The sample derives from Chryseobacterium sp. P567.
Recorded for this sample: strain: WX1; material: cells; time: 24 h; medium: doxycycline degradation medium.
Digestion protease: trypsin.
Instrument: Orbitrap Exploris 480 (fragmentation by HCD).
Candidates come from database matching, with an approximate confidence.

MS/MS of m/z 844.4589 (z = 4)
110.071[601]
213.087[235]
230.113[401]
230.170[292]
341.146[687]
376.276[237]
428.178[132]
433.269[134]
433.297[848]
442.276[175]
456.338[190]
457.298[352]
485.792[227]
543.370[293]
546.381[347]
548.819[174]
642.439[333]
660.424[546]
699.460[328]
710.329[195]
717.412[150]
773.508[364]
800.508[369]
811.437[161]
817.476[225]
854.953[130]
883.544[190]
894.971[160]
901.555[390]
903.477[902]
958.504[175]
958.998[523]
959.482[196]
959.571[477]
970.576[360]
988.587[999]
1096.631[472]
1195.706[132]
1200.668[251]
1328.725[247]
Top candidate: [+229.1629]-LLSVGTTSPDQIQPSHASMVHGELNIGK[+229.1629] [confident, 99%]
Chemical formula: C141[13C]8H246N38[15N]2O46S
Theoretical neutral mass: 3373.8070 Da
Precursor error: -0.1 ppm
Matched intensity: 85%
Bond coverage: 20 of 27
Precursor neutral mass: 3373.806 Da
Order not fixed by the main ion series: L1-L2, P9-D10, I12-Q13, H16-M19, G22-E23
Assignments: 988.587 is b8, 903.477 is y15++, 433.297 is y2, 341.146 is int PDQ, 110.071 is H immonium, 660.424 is y4, 958.998 is y16-NH3++, 959.571 is y7, 1096.631 is y8, 901.555 is b7, 800.508 is b6, 773.508 is y5, 970.576 is b8-H2O, 546.381 is y3, 642.439 is b4, 699.460 is b5, 543.370 is b3, 230.170 is intact tag, 1200.668 is b10, 1328.725 is b11, 376.276 is y1, 213.087 is int PD, 456.338 is b2, 883.544 is b7-H2O, 958.504 is y16-H2O++, 548.819 is y8++, 811.437 is y13++, 894.971 is y15-NH3++, 428.178 is int SPDQ, 1195.706 is y9, 854.953 is y14++